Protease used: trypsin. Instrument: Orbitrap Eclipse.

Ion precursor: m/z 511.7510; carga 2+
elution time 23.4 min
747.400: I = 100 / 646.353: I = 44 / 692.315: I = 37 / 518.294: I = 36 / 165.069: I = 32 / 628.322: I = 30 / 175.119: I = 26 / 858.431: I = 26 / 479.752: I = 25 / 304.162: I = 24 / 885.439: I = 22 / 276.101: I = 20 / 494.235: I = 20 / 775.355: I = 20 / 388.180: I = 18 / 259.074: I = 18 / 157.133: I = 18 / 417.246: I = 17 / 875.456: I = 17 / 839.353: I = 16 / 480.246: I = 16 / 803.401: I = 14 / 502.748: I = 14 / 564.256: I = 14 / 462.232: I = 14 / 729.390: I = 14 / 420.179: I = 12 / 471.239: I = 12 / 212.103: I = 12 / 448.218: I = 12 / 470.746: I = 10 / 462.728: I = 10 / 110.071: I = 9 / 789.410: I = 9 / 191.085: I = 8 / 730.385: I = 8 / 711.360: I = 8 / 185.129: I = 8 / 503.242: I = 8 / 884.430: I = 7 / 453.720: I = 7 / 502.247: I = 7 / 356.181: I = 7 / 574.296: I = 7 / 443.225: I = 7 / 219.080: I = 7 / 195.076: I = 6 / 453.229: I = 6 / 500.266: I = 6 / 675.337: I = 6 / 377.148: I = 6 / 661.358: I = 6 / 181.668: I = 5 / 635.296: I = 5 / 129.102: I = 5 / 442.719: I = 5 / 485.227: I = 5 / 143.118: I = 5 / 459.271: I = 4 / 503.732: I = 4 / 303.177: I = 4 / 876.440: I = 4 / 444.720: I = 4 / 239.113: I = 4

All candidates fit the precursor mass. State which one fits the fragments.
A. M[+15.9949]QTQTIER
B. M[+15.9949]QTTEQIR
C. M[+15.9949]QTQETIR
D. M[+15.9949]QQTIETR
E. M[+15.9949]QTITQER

A.

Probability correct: 99%
Identified fragments: 747.40 y6 | 646.35 y5 | 518.29 y4 | 175.12 y1 | 858.43 y7-NH3 | 479.75 prec-CH4SO 2+ | 304.16 y2 | 276.10 b2 | 259.07 b2-NH3 | 417.25 y3 | 875.46 y7 | 502.75 prec-H2O 2+ | 729.39 y6-H2O | 212.10 b2-CH4SO | 503.24 prec-NH3 2+ | 377.15 b3